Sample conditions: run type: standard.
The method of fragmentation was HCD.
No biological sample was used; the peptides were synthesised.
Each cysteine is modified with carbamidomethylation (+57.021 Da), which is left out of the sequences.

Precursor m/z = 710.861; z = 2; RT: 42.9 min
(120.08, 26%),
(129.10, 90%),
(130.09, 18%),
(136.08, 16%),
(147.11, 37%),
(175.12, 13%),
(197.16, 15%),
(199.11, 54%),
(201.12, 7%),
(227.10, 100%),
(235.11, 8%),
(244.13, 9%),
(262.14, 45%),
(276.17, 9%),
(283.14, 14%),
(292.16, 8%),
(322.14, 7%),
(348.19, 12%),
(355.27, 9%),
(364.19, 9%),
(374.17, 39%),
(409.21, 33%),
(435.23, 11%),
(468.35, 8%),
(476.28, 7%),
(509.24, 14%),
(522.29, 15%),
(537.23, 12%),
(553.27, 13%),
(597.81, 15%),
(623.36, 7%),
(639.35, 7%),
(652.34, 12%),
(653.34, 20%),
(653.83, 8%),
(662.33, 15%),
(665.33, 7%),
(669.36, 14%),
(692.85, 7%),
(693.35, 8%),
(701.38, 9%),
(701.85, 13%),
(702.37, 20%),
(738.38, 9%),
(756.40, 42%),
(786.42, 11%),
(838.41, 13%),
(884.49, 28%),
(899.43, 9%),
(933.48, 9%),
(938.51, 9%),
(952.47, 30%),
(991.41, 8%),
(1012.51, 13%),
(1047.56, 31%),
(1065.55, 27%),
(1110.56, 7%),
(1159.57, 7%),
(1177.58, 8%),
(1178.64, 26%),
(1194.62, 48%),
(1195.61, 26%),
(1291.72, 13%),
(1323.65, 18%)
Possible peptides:
* PEFYKSFLFDK [high, 99%]
Elemental formula: C71H97N13O18
Calculated mass: 1419.7075 Da
Matched intensity: 71%
Neutral mass: 1419.707 Da
Labelled peaks: 147.11 (y1) | 262.14 (y2) | 409.21 (y3) | 522.29 (y4) | 669.36 (y5) | 756.40 (y6) | 884.49 (y7) | 1047.56 (y8) | 1194.62 (y9) | 597.81 (y9^2+) | 1323.65 (y10) | 662.33 (y10^2+) | 227.10 (b2) | 374.17 (b3) | 537.23 (b4) | 665.33 (b5) | 899.43 (b7) | 1012.51 (b8) | 1159.57 (b9) | 129.10 (y1-18) | 130.09 (y1-17) | 244.13 (y2-18) | 652.34 (y5-17) | 738.38 (y6-18) | 1177.58 (y9-17) | 653.34 (y10-18^2+) | 653.83 (y10-17^2+) | 199.11 (a2) | 509.24 (a4) | 701.85 (p-18^2+) | 235.11 (internal SF) | 292.16 (internal YK) | 348.19 (internal SFL) | 476.28 (internal KSFL) | 120.08 (immonium F) | 136.08 (immonium Y)
Probable co-eluting peptide: KLLLNWVYNTR (2+), giving 175.12 (y1) | 276.17 (y2) | 355.27 (b3) | 468.35 (b4) | 553.27 (y4) | 838.41 (y6) | 952.47 (y7) | 1065.55 (y8) | 1291.72 (y10)